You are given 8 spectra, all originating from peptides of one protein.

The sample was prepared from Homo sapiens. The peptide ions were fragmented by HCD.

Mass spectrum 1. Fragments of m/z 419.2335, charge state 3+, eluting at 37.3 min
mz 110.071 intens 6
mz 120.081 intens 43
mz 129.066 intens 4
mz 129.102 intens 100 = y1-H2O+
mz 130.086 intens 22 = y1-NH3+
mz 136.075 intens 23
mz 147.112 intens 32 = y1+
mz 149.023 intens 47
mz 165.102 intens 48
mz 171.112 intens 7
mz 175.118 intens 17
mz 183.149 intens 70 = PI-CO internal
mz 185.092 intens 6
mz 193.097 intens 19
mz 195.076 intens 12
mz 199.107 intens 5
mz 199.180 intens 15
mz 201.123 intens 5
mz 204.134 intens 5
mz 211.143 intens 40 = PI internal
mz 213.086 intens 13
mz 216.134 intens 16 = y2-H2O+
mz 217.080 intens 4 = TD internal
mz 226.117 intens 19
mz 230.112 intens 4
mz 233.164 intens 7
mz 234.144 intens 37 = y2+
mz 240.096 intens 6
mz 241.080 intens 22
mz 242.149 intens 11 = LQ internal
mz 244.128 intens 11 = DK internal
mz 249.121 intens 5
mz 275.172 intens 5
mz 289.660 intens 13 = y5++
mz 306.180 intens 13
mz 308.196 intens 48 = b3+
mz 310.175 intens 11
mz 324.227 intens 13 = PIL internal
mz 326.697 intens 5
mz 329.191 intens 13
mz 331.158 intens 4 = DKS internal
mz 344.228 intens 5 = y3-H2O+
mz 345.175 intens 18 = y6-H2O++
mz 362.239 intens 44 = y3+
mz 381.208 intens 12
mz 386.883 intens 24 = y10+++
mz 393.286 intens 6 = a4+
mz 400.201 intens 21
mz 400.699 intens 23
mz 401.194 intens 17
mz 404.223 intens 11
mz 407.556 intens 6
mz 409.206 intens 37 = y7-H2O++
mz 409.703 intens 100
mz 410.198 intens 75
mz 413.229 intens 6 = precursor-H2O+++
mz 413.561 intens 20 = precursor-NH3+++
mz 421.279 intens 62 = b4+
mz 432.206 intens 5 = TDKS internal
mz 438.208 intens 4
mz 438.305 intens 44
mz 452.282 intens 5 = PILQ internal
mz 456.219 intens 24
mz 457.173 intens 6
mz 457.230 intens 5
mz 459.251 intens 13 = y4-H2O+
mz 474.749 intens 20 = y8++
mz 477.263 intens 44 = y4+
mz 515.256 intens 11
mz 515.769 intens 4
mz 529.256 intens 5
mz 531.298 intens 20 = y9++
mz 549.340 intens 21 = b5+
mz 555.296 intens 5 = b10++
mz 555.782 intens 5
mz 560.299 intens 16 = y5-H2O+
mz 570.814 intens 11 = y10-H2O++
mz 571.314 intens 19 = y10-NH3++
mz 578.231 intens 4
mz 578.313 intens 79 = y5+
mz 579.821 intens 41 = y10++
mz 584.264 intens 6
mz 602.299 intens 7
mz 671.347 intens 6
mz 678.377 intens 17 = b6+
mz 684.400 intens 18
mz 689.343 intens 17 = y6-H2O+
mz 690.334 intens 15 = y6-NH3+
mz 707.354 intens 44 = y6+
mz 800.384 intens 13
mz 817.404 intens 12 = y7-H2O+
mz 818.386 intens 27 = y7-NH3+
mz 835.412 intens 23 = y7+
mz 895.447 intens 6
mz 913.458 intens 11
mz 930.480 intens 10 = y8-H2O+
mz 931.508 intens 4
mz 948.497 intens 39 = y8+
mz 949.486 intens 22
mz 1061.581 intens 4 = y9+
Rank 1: PPILQETDKSK (secure, 99%)

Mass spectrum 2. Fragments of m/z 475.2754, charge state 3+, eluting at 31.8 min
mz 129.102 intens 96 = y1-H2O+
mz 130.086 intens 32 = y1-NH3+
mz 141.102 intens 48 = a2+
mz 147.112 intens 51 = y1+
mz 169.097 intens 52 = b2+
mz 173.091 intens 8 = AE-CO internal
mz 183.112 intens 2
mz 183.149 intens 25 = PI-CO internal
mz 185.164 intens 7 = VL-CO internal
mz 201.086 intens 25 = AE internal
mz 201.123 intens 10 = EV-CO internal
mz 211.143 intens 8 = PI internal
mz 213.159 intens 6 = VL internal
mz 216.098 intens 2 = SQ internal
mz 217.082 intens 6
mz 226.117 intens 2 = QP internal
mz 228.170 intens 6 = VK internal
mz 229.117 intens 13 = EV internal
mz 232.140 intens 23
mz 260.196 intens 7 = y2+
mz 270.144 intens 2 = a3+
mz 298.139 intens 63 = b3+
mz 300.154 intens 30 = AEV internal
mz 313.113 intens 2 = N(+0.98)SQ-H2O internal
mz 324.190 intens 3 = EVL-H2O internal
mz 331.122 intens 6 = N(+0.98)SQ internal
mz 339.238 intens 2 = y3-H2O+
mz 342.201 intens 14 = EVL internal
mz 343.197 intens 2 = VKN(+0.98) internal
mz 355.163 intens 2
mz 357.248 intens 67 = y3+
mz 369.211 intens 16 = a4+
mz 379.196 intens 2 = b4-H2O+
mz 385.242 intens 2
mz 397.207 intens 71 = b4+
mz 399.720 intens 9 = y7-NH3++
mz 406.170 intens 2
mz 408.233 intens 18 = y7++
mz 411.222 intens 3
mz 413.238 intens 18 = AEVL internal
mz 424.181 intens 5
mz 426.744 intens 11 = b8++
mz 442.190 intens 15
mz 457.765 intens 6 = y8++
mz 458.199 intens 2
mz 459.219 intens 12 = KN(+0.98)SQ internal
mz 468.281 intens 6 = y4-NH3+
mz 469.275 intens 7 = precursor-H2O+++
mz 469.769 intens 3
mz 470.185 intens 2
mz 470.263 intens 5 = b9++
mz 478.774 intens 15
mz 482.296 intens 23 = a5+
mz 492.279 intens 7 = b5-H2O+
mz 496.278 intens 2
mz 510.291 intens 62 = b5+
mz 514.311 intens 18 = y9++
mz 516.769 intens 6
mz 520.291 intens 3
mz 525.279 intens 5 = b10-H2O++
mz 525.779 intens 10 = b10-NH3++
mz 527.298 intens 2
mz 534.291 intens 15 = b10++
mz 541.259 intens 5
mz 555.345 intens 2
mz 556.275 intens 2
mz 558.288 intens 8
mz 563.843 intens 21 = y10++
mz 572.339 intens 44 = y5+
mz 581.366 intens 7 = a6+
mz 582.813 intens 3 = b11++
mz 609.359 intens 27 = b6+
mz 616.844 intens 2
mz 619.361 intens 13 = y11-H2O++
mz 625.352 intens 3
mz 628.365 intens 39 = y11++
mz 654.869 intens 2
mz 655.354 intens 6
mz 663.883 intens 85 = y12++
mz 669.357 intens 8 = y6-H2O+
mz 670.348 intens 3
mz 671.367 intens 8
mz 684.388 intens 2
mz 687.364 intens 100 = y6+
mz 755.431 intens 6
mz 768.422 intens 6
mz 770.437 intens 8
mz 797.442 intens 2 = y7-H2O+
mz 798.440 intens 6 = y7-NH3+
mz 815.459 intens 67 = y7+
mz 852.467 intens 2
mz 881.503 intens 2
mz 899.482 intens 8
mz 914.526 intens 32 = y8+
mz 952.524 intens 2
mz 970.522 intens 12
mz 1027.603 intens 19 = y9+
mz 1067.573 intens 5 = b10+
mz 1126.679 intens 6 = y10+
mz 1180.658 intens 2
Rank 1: PAEVLVKN(+0.98)SQPIK (secure, 99%)

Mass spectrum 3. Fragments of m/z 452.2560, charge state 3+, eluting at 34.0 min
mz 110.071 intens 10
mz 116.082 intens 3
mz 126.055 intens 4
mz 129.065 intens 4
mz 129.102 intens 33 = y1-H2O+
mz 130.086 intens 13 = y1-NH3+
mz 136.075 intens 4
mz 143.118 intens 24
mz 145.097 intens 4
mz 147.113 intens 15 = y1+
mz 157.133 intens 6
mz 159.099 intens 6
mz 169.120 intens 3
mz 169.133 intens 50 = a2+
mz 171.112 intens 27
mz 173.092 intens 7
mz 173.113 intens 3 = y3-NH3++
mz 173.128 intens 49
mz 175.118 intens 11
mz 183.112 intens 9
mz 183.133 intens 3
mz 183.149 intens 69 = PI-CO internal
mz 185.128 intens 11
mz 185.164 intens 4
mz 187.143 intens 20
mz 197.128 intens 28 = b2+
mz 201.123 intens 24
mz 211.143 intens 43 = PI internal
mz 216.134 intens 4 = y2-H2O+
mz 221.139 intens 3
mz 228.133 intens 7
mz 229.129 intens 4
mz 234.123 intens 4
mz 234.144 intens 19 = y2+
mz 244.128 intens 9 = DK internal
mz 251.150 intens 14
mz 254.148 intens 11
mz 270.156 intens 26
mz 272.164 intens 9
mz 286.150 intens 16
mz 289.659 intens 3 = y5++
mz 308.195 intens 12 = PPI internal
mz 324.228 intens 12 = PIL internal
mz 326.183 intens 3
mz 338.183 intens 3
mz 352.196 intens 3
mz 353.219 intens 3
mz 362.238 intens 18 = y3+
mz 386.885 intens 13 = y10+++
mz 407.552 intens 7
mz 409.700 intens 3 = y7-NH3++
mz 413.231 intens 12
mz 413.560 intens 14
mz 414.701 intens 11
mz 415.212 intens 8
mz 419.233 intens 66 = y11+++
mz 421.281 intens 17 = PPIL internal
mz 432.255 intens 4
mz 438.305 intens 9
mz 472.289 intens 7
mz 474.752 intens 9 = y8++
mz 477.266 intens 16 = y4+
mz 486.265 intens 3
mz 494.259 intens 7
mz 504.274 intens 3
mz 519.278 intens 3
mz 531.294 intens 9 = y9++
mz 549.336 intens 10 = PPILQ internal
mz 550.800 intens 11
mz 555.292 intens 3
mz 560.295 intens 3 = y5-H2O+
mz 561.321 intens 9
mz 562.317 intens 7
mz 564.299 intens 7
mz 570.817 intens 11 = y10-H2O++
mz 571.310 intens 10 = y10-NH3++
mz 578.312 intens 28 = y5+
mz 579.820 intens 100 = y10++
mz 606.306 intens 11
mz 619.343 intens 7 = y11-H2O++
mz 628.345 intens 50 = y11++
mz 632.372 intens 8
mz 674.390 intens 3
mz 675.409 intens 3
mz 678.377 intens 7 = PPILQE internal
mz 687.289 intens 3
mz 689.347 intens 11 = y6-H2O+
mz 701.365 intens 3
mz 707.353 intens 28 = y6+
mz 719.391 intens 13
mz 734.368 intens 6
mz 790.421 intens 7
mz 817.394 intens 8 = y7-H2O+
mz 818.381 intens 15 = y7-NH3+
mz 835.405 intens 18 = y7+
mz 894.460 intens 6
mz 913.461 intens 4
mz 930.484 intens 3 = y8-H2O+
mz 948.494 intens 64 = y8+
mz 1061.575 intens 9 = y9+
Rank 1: VPPILQETDKSK (secure, 99%)

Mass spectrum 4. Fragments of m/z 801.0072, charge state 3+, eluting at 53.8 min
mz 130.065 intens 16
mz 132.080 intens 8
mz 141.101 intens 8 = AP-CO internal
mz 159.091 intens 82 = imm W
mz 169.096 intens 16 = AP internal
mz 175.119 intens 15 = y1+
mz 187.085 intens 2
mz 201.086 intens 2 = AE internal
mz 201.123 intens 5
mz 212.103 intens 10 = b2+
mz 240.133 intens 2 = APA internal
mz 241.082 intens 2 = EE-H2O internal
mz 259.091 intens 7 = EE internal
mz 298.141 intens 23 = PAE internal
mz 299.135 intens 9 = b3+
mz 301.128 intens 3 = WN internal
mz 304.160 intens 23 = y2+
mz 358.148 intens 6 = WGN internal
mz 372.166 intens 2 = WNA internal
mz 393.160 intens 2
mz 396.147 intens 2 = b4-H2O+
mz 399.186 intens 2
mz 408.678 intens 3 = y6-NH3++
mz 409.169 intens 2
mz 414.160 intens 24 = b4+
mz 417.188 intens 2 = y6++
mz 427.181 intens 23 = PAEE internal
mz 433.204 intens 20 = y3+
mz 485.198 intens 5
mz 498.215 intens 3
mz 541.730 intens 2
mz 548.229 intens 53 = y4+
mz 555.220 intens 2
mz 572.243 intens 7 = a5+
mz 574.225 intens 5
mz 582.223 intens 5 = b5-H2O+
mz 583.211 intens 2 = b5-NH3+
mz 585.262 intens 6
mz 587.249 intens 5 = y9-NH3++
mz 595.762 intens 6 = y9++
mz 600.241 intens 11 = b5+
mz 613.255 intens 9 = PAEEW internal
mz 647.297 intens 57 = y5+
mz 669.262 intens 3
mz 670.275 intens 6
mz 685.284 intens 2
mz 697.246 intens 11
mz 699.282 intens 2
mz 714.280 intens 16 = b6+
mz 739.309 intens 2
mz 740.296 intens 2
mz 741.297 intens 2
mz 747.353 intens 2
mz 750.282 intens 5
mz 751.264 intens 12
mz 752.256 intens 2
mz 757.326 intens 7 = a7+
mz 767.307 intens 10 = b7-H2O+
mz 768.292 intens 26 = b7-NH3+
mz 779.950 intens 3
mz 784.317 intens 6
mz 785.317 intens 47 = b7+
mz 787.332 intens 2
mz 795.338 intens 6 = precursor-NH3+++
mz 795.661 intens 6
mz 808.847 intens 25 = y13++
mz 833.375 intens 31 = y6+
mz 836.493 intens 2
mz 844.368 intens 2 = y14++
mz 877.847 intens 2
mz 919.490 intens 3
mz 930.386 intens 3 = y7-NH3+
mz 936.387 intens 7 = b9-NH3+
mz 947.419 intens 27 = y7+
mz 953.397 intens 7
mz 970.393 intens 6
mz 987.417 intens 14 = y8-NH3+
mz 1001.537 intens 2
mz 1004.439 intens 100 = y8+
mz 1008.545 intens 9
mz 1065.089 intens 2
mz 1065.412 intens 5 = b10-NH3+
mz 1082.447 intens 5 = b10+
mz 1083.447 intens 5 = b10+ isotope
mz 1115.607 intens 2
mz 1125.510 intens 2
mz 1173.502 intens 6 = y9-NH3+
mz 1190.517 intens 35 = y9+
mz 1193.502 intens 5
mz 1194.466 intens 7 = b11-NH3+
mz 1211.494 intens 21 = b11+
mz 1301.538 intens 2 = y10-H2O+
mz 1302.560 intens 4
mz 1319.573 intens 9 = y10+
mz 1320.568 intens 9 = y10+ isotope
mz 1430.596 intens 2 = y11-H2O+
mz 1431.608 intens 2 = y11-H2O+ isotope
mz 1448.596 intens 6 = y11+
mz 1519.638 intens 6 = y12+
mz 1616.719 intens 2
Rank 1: PNSDWNAPAEEWGNWVDEER (secure, 99%)

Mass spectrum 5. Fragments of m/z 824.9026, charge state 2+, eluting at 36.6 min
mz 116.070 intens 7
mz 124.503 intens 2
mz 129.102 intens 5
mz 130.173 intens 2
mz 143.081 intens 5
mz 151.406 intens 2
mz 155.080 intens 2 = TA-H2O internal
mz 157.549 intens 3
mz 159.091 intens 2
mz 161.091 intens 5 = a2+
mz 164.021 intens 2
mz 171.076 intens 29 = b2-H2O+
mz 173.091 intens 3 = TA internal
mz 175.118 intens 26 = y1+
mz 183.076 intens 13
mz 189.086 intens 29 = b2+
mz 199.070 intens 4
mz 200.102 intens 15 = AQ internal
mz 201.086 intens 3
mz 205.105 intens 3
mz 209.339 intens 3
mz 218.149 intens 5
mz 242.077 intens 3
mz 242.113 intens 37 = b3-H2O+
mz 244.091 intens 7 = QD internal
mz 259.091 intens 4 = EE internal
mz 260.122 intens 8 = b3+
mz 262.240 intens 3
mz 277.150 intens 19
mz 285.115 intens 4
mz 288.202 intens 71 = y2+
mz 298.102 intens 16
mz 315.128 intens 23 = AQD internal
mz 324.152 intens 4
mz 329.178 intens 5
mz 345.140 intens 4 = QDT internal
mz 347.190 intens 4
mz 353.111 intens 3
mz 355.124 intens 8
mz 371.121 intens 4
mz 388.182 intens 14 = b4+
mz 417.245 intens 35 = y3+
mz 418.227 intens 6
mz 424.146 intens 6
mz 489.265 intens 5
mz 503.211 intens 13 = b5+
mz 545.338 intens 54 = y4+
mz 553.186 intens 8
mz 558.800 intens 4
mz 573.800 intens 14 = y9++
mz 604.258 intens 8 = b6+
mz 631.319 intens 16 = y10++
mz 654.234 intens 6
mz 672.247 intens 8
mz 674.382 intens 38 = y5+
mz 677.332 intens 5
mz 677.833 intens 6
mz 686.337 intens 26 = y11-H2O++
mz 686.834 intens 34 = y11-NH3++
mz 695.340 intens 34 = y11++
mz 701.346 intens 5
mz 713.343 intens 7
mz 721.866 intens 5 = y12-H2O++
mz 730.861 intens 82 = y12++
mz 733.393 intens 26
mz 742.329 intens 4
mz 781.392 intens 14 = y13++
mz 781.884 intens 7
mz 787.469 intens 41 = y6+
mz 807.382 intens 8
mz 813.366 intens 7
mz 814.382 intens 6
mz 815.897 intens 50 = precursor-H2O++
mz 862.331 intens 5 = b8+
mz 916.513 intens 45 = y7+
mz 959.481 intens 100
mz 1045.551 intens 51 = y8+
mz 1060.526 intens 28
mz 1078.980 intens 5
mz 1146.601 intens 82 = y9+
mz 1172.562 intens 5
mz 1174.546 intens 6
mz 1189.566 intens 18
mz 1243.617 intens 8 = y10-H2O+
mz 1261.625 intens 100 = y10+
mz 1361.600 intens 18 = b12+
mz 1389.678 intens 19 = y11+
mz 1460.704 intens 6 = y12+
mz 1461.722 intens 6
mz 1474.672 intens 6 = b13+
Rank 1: STAQDTEELEKEIR (secure, 99%)

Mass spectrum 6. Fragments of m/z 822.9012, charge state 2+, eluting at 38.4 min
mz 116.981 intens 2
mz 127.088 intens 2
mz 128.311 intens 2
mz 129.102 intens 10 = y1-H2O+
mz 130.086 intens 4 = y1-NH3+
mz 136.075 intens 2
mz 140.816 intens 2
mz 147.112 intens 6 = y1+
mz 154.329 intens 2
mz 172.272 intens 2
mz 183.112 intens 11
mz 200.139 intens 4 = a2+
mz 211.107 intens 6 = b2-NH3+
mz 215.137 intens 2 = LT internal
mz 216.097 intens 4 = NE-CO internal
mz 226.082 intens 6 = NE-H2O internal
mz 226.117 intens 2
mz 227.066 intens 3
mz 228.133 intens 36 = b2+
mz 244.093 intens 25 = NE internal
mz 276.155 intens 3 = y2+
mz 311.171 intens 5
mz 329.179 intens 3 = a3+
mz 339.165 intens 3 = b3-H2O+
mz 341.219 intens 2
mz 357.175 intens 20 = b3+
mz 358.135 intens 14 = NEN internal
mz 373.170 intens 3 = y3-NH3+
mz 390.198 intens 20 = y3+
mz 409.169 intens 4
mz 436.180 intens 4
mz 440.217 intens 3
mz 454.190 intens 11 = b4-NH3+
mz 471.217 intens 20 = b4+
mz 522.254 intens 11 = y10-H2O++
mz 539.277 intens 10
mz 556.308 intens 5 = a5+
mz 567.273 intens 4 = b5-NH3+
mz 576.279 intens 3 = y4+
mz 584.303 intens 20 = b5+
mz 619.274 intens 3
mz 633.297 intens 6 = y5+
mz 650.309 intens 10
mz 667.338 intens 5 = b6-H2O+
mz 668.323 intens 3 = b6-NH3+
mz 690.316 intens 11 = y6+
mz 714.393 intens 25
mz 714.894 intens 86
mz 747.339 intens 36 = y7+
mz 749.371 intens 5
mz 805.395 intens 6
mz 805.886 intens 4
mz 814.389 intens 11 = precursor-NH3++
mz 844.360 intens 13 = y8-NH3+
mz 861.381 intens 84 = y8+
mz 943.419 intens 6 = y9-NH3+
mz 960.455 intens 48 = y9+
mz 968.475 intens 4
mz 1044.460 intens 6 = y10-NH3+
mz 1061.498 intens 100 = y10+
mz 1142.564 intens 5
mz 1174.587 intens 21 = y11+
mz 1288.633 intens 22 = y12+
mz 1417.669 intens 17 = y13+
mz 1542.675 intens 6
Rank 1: LNENLTVNGGGWNEK (secure, 99%)

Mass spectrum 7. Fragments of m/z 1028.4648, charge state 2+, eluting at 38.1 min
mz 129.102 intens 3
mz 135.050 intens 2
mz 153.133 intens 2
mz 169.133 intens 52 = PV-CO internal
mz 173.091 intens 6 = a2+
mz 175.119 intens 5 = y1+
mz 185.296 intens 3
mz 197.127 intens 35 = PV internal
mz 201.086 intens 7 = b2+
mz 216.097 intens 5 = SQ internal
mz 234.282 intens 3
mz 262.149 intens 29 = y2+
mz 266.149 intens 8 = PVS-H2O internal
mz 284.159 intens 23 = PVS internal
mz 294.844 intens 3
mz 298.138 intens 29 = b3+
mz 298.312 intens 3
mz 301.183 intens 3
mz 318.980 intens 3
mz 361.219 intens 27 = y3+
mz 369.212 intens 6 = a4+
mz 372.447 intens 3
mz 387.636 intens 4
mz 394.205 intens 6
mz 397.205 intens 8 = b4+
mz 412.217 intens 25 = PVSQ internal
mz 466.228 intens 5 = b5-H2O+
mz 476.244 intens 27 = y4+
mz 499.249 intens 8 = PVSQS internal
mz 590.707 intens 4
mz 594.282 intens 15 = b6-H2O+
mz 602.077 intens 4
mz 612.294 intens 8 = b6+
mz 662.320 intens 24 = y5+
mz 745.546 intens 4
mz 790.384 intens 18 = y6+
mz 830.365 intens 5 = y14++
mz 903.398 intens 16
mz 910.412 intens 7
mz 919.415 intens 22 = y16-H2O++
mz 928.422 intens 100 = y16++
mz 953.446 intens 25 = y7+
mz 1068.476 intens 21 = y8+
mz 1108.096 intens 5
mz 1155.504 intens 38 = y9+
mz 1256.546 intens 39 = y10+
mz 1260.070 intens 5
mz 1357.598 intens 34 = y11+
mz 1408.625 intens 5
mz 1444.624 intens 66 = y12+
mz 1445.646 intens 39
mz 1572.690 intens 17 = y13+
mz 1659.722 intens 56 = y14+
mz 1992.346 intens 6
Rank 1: AEPVSQSTTSDYQWDVSR (secure, 99%)

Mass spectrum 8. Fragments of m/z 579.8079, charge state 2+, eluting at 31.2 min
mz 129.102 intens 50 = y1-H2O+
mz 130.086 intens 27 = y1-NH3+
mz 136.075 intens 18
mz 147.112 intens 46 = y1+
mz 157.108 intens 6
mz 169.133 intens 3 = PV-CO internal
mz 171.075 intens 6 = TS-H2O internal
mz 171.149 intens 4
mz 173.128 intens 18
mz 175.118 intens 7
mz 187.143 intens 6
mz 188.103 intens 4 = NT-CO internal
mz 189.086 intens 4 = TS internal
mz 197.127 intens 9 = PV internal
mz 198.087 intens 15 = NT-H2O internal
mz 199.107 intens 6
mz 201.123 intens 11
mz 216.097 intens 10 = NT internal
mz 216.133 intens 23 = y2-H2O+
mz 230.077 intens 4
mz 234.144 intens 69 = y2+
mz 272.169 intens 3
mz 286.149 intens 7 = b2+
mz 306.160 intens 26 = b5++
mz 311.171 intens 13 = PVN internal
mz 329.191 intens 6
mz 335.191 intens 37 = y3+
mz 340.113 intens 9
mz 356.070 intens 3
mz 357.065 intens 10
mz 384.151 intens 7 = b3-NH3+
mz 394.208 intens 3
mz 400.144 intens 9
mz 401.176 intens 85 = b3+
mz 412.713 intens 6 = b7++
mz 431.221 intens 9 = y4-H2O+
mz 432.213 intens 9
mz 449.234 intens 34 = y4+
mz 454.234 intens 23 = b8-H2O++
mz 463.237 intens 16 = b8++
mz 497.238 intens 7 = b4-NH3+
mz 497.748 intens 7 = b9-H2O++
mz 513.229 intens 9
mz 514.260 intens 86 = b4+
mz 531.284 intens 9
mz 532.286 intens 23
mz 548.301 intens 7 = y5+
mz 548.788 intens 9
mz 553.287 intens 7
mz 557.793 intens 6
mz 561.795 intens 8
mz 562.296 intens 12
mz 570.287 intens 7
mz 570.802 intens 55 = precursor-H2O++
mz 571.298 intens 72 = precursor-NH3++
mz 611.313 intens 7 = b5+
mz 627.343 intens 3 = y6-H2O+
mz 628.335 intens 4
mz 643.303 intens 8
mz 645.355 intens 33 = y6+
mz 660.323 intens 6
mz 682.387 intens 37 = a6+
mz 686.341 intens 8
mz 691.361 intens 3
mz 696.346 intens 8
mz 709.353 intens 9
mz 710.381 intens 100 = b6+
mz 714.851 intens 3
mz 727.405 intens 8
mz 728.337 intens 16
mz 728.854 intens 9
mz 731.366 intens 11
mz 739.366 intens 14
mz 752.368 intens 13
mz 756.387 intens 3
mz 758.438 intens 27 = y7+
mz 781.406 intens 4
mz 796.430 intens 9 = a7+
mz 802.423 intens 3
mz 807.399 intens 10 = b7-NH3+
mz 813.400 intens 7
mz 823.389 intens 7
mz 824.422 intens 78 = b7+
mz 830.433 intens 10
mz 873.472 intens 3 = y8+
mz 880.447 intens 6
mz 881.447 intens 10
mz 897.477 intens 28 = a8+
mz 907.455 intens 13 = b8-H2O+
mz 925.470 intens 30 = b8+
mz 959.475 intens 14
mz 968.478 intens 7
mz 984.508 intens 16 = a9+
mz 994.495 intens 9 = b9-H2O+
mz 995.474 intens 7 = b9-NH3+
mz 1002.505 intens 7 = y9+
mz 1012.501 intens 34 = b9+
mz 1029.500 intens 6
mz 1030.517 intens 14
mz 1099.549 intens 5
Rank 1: REDLPVNTSK (secure, 99%)

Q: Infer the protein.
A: Protein LYRIC (MTDH, Q86UE4).

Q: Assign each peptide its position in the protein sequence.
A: LNENLTVNGGGWNEK (275-289), AEPVSQSTTSDYQWDVSR (353-370), PNSDWNAPAEEWGNWVDEER (390-409), STAQDTEELEKEIR (457-470), REDLPVNTSK (470-479), PAEVLVKNSQPIK (498-510), VPPILQETDKSK (536-547), PPILQETDKSK (537-547).

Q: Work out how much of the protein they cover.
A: Coverage: 101 of 582 residues, 17%.